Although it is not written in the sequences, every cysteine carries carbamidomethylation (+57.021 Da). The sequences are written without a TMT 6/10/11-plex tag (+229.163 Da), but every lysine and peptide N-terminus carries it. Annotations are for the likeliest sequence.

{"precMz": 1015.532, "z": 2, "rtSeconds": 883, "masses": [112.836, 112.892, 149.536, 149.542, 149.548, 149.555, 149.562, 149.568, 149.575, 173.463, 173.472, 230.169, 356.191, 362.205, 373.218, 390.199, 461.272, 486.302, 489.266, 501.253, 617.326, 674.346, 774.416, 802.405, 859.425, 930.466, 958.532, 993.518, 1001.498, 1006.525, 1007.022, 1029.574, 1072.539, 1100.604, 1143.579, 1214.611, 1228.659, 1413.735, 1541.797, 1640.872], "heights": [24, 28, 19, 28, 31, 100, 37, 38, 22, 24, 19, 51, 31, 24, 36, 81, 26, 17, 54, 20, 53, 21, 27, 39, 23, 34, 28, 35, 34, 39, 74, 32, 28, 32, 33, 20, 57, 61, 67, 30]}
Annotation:
* 373.218 = y_3
* 486.302 = y_4
* 958.532 = y_9
* 1029.574 = y_10
* 1100.604 = y_11
* 1228.659 = y_13
* 1413.735 = y_15
* 1541.797 = y_16
* 1640.872 = y_17
* 390.199 = b_1
* 489.266 = b_2
* 617.326 = b_3
* 674.346 = b_4
* 802.405 = b_5
* 859.425 = b_6
* 930.466 = b_7
* 1001.498 = b_8
* 1072.539 = b_9
* 1143.579 = b_10
* 1214.611 = b_11
* 356.191 = y_3-NH3
* 362.205 = a_1
* 461.272 = a_2
* 774.416 = a_5
* 1006.525 = parent-H2O²⁺
* 1007.022 = parent-NH3²⁺
* 230.169 = whole tag
Assignment: CVQGQGAAAAATQTLPTR
Reliability: confident
Mods: only the fixed ones
Elemental formula: C81[13C]4H145N26[15N]O28S
Calculated monoisotopic mass: 2029.0578 Da
Cleavages seen: 13 of 17
Measured neutral mass: 2029.049 Da
Order not fixed by the main ion series: T12-T14, P16-R18

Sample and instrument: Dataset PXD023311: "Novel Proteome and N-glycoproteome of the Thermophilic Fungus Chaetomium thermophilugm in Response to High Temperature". Organism: Thermochaetoides thermophila. The protease used was trypsin. The instrument in this experiment was Q Exactive Plus; ions were fragmented by HCD.